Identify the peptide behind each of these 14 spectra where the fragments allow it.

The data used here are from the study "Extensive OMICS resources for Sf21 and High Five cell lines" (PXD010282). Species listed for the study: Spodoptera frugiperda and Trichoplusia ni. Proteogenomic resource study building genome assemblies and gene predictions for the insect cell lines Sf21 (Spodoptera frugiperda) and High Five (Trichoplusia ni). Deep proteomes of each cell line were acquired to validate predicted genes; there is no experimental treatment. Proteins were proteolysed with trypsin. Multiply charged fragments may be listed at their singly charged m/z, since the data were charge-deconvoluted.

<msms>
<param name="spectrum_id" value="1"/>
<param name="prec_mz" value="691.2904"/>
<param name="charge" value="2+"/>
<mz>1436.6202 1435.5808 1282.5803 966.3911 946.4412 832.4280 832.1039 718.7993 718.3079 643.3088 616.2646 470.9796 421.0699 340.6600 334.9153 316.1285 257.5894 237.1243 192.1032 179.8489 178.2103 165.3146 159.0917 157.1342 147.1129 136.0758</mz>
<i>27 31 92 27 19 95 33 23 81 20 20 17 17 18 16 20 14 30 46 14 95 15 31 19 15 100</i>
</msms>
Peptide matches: unassigned

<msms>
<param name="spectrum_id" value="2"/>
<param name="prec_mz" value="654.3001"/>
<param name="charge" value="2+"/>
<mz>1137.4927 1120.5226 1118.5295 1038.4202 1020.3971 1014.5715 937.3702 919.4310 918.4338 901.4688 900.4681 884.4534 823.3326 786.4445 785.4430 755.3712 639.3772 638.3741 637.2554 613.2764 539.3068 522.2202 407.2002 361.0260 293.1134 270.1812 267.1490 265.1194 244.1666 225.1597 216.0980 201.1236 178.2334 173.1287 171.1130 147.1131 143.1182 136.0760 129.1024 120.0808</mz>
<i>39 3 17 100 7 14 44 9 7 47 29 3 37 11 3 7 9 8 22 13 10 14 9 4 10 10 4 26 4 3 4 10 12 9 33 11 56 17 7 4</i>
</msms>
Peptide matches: unidentified

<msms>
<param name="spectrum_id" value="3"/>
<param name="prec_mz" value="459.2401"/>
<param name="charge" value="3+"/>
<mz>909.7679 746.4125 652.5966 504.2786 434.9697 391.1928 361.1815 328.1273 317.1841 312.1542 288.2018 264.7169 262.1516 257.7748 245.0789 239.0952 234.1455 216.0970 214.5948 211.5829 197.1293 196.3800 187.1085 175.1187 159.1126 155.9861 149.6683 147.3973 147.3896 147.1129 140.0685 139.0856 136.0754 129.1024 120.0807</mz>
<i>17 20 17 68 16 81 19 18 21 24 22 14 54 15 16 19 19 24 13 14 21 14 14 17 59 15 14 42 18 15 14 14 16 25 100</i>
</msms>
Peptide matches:
  SVSQLDELIESR 95%
Matched peaks: 175.1187 [y1] | 262.1516 [y2] | 391.1928 [y3] | 504.2786 [y4] | 746.4125 [y6] | 187.1085 [b2] | 159.1126 [a2]

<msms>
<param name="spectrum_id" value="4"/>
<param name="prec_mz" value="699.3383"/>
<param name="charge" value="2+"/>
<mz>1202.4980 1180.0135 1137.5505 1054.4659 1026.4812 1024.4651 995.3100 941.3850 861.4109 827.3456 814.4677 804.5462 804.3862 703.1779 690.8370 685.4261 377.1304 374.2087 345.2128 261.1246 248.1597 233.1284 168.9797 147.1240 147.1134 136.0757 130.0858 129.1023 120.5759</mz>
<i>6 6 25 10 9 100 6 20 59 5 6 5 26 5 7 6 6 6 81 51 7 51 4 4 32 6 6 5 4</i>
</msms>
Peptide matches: none found

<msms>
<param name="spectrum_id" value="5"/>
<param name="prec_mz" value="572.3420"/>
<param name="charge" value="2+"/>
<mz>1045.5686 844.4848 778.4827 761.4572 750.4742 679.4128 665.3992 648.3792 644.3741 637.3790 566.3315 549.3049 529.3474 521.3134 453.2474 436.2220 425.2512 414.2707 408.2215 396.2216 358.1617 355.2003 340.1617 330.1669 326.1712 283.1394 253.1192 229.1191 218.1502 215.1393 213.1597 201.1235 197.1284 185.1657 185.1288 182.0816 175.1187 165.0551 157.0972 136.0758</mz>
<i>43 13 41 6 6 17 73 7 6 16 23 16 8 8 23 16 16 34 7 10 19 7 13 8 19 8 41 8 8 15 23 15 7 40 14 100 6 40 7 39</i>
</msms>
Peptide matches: unassigned

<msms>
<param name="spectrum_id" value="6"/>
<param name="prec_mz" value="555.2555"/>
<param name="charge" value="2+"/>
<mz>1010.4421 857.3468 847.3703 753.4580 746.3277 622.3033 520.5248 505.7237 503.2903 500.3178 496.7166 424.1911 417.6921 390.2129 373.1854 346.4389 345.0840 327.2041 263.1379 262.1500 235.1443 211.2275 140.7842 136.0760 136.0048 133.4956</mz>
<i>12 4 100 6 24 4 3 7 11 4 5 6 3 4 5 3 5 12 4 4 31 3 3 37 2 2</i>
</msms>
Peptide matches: no peptide assigned

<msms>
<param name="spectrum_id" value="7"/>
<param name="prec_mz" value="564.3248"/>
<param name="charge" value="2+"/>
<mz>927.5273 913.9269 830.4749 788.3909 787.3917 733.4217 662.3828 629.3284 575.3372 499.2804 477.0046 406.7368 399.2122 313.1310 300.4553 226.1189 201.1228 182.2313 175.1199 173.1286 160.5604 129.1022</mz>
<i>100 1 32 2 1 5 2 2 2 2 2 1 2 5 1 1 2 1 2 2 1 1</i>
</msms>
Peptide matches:
  VTPPASSIVTR 95%
Matched peaks: 175.1199 [y1] | 662.3828 [y6] | 733.4217 [y7] | 830.4749 [y8] | 927.5273 [y9] | 201.1228 [b2] | 406.7368 [y8-H2O++] | 173.1286 [a2]

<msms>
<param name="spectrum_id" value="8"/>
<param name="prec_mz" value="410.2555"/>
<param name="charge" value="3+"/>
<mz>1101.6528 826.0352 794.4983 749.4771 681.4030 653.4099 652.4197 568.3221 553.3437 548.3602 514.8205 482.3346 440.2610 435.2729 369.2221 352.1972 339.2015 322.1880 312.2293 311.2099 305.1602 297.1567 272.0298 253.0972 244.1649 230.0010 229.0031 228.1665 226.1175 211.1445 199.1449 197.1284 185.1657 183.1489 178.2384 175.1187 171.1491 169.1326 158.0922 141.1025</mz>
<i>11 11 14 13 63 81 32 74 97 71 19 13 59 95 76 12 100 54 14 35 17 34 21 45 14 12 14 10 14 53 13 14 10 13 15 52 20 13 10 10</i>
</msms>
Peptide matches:
  SLRPGGLLLFR 99%
Matched peaks: 175.1187 [y1] | 322.1880 [y2] | 435.2729 [y3] | 548.3602 [y4] | 514.8205 [y9++] | 568.3221 [b6] | 681.4030 [b7] | 794.4983 [b8] | 158.0922 [y1-NH3] | 305.1602 [y2-NH3] | 653.4099 [a7]

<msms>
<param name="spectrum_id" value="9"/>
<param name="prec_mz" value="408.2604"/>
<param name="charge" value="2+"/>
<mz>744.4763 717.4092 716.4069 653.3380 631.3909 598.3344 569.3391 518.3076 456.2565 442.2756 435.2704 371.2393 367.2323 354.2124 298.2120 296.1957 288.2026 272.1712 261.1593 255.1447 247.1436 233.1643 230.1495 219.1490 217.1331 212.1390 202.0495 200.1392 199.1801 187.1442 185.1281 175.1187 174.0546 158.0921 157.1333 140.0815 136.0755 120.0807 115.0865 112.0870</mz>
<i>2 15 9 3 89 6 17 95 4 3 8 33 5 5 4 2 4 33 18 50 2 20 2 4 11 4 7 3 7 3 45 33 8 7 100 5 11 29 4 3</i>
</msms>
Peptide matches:
  ALLFVPR 95%
Matched peaks: 175.1187 [y1] | 272.1712 [y2] | 371.2393 [y3] | 518.3076 [y4] | 631.3909 [y5] | 744.4763 [y6] | 185.1281 [b2] | 298.2120 [b3] | 158.0921 [y1-NH3] | 255.1447 [y2-NH3] | 354.2124 [y3-NH3] | 157.1333 [a2] | 219.1490 [FV-CO internal] | 233.1643 [LF-CO internal] | 247.1436 [FV internal] | 261.1593 [LF internal] | 112.0870 [R-NH3 immonium] | 120.0807 [F immonium]

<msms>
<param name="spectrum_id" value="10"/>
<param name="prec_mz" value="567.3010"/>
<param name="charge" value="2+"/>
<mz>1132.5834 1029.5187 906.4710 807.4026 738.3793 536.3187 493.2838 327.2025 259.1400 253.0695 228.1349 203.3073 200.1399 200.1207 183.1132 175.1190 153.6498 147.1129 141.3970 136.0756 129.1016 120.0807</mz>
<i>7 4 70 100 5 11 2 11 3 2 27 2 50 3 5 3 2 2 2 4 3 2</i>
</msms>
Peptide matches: no reliable match

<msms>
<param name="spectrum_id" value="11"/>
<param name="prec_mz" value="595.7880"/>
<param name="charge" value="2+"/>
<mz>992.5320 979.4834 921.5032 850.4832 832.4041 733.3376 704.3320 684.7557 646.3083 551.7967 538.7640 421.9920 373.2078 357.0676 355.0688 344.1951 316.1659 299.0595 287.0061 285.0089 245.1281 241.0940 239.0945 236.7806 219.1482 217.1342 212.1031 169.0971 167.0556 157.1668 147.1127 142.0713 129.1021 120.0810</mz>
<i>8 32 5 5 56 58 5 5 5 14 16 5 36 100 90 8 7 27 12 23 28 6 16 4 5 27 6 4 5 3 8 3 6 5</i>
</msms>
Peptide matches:
  FPNGISPDDTK 50%
  something else 50%
Matched peaks: 147.1127 [y1] | 832.4041 [y8] | 245.1281 [b2] | 129.1021 [y1-H2O] | 217.1342 [a2] | 120.0810 [F immonium]

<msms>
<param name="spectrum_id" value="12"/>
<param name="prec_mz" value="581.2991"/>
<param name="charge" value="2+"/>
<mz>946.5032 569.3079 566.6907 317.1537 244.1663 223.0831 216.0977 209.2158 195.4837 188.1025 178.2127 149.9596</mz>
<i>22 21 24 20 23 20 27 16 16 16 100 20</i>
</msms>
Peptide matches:
  TNTYIHSTPK 80%
  something else 20%
Matched peaks: 244.1663 [y2] | 569.3079 [y5] | 946.5032 [y8] | 216.0977 [b2] | 188.1025 [a2]

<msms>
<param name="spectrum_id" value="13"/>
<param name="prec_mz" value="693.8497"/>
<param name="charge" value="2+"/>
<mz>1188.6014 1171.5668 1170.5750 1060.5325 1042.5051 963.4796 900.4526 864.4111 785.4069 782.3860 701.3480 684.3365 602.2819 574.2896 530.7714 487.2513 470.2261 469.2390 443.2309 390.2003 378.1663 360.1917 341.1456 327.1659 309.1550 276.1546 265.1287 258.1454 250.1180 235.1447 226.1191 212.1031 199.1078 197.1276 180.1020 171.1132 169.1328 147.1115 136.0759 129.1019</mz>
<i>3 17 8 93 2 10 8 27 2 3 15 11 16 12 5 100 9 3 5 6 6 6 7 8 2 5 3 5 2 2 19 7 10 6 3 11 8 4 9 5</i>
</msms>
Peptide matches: none found

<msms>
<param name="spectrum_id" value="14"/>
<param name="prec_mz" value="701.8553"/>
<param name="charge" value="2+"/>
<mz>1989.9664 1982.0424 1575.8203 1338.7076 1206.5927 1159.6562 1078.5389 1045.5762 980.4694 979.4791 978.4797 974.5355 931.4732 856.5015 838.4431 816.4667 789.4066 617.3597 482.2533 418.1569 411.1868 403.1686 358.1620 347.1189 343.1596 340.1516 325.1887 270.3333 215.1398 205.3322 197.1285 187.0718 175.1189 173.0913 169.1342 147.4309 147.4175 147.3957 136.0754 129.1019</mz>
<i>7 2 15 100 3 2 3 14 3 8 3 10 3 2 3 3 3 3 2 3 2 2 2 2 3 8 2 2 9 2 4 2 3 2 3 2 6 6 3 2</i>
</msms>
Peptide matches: unidentified